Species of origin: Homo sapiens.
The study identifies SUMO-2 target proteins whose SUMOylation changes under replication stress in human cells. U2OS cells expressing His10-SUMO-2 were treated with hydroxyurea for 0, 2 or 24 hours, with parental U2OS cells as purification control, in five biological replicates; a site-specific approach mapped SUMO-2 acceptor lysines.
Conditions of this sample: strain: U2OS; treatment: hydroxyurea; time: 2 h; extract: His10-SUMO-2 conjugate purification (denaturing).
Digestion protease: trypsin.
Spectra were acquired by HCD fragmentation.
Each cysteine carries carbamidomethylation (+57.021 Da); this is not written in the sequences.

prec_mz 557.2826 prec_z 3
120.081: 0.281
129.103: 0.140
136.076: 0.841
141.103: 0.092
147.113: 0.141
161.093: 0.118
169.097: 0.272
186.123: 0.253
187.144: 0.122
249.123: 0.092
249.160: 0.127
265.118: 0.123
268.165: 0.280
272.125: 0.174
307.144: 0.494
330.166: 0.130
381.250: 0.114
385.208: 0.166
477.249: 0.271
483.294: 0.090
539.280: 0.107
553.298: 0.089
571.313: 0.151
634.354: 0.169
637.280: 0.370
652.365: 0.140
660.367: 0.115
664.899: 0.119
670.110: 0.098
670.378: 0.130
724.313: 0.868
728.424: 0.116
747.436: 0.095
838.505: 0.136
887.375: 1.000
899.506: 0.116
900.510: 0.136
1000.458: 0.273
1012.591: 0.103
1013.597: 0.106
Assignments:
- y7, 887.375
- y6, 724.313
- Imm-Y, 136.076
- y2, 307.144
- y5, 637.280
- internal PAV, 268.165
- y8, 1000.458
- internal PA, 169.097
- y4, 477.249
- b3-H2O, 272.125
- b4-H2O, 385.208
- b6, 571.313
- y1, 147.113
- y1-H2O, 129.103
- b7-H2O, 652.365
- b7, 670.378
- a2, 161.093
- internal LPAV, 381.250
- internal PA-CO, 141.103
- b6-H2O, 553.298
Rank 1: TSTLPAVLYSCGICK
Match confidence: very high, 99%
Close rivals: nothing close
Modified residues: only the fixed ones; Elemental formula: C72H120N18O23S2; Share of listed intensity explained: 70%; Backbone bonds with an ion: 8 of 14; Organism: Homo sapiens; Precursor neutral mass: 1668.826 Da; Stretches of unproven order: T1-A6, G12-I13